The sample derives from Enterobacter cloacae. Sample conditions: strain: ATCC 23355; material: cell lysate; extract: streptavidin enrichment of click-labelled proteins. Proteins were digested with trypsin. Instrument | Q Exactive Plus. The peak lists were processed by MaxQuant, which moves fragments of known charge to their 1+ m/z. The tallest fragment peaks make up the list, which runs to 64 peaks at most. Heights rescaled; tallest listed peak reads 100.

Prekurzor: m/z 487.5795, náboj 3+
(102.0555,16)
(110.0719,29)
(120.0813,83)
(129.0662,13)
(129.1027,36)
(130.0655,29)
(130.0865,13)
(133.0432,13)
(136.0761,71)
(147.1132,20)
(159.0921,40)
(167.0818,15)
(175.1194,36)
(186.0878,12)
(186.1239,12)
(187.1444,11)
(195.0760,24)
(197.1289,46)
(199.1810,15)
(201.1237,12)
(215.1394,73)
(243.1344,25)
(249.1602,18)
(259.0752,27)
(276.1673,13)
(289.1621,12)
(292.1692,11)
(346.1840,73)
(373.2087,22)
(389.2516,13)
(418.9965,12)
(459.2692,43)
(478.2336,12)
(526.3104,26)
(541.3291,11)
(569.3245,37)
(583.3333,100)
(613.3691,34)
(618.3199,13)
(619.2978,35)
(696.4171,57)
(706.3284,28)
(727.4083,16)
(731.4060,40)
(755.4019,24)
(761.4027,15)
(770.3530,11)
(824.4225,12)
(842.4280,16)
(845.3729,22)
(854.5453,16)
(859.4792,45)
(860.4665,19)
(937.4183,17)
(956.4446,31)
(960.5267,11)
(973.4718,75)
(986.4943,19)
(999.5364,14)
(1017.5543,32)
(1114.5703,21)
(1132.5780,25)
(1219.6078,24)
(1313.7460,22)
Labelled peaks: {"346.1840": "y4", "459.2692": "y5", "159.0921": "immonium W", "569.3245": "b5", "175.1194": "y1", "619.2978": "y6", "706.3284": "y7", "755.4019": "b6", "842.4280": "b7", "727.4083": "a6", "133.0432": "immonium C(cam)", "289.1621": "y3", "824.4225": "b7-H2O", "541.3291": "a5"}
Peptide call: IRPMAWSC[Carbamidomethyl]LGGGR (0.99)
Theoretical neutral mass: 1459.7177 Da; Precursor mass error: -0.7 ppm; Matched intensity: 22%; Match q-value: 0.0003; Observed mass: 1459.717 Da